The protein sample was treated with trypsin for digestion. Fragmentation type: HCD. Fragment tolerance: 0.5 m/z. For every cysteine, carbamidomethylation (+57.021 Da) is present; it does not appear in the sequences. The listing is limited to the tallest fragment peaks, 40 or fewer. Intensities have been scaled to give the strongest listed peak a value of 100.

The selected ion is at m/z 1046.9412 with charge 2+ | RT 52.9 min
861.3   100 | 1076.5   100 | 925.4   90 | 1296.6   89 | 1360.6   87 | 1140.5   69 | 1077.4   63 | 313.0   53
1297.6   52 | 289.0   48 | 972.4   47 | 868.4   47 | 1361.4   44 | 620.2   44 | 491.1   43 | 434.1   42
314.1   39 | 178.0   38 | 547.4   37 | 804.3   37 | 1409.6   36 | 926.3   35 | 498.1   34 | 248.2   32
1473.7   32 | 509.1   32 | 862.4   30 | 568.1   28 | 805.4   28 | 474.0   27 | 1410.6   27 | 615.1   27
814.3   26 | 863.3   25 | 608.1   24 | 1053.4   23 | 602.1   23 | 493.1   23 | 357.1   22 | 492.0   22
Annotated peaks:
mz,ion
498.1,y4
868.4,y7
925.4,y8
1053.4,y9
1140.5,y10
1360.6,y12
1473.7,y13
620.2,b5
474.0,b4-18
602.1,b5-18
926.3,y8 iso1
1361.4,y12 iso1
Sequence: EDSCQLGYSQGPCLGM(+15.99)FK (0.90)
Formula: C87H133N23O31S3
Monoisotopic mass: 2091.8700 Da
Mass error: -1.0 ppm
Explained intensity: 32%
Backbone bonds with an ion: 7 of 17
Measured neutral mass: 2091.868 Da
Residues whose order the peaks leave open: E1-Q5, G7-Y8, P12-L14, G15-K18